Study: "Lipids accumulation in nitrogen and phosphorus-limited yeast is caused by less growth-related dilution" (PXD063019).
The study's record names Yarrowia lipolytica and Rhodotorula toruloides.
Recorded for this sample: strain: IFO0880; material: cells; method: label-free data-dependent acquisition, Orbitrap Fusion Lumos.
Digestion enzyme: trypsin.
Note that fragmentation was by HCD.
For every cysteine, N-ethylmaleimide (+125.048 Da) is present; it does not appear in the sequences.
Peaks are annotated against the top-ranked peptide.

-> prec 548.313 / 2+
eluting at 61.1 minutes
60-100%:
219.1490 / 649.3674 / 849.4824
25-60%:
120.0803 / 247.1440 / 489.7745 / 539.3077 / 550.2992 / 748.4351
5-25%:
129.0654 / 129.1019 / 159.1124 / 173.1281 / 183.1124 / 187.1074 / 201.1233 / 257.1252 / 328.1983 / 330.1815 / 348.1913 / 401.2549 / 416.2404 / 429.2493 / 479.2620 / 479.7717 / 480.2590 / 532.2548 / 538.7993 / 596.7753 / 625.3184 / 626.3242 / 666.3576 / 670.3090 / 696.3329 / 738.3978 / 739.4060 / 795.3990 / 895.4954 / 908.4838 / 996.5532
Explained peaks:
ion	m/z
y4	479.2620
y5 +A	550.2992
y6 +V	649.3674
y7 +V	748.4351
y8 +T	849.4824
y9 +F	996.5532
b2 +VF	247.1440
b3 +T	348.1913
y1-18	129.1019
y8-18(2+)	416.2404
y9-18(2+)	489.7745
b3-18	330.1815
b4-18	429.2493
a2	219.1490
parent-18(2+)	539.3077
int. TV-28	173.1281
int. TV-18	183.1124
int. TV	201.1233
int. AAN	257.1252
immonium F	120.0803
Candidate sequences:
1. VFTVVAANFK [0.99]
Formula: C53H82N12O13
Share of listed intensity explained: 72%
Cleavages seen: 6 of 9
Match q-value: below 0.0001
Neutral mass: 1094.611 Da
Termini: one end was not made by the enzyme
Residues whose order the peaks leave open: A7-K10